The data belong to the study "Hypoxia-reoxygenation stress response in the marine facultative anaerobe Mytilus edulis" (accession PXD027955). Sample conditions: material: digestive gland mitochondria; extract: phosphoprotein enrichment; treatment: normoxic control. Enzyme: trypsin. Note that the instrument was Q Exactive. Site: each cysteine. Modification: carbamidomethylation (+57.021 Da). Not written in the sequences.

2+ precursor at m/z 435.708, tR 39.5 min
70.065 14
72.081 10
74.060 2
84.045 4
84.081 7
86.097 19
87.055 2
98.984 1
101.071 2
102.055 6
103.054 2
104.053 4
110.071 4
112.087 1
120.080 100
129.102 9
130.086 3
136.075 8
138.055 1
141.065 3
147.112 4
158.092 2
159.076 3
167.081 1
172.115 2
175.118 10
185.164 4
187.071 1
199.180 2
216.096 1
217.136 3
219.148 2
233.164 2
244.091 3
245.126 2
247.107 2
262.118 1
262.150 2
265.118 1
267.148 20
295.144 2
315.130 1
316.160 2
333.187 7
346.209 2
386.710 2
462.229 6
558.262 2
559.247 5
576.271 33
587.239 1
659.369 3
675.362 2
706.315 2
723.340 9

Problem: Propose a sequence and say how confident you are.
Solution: FFNEASR
Chance of being right: 0.99

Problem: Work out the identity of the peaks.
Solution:
- 175.118: y1
- 262.150: y2
- 333.187: y3
- 462.229: y4
- 576.271: y5
- 723.340: y6
- 295.144: b2
- 158.092: y1-NH3
- 245.126: y2-NH3
- 316.160: y3-NH3
- 558.262: y5-H2O
- 559.247: y5-NH3
- 706.315: y6-NH3
- 267.148: a2
- 141.065: int AS-H2O
- 159.076: int AS
- 216.096: int NE-CO
- 244.091: int NE
- 262.118: int FN
- 315.130: int NEA
- 84.045: imm(E-H2O)
- 87.055: imm(N)
- 102.055: imm(E)
- 112.087: imm(R-NH3)
- 120.080: imm(F)

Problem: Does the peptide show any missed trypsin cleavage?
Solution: No, none.